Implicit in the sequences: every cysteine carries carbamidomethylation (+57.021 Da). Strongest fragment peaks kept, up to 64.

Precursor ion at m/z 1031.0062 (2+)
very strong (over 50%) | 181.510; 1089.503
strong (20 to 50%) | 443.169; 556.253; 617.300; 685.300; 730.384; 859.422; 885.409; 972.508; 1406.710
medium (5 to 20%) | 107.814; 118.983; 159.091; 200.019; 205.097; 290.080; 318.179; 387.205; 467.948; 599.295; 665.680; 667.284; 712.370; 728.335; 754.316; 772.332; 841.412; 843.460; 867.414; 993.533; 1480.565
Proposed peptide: LLCETLLEPGCQLESLW
Certainty: 90%
PTMs: only the fixed ones | Formula: C91H145N21O29S2 | Calculated mass: 2059.9959 Da | Mass error: +1.0 ppm | Share of listed intensity explained: 50% | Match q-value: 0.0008 | Source protein: Ribonuclease inhibitor (RNH1, P13489) | Residues: 303-319 | Precursor neutral mass: 2059.998 Da | Termini: one end was not made by the enzyme | Order not fixed by the main ion series: L1-C3, E4-T5, P9-S15
Explained peaks:
- W immonium, 159.091
- y1, 205.097
- y2, 318.179
- b3, 387.205
- internal-PGCQ, 443.169
- internal-PGCQL, 556.253
- b5-H2O, 599.295
- b5, 617.300
- internal-PGCQLE, 685.300
- b6-H2O, 712.370
- b6, 730.384
- b7, 843.460
- b8, 972.508
- y9, 1089.503

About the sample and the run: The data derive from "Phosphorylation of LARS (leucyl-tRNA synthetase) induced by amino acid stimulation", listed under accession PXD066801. Organism: Homo sapiens. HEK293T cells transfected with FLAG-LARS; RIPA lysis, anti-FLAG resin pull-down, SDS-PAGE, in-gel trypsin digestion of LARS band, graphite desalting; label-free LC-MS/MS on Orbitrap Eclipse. Experimental condition: strain: HEK293T; material: cells; genotype: overexpression of FLAG-tagged LARS; extract: anti-FLAG affinity purification, in-gel digest of LARS band. The proteins had been digested by trypsin. Instrument for these spectra: Orbitrap Eclipse.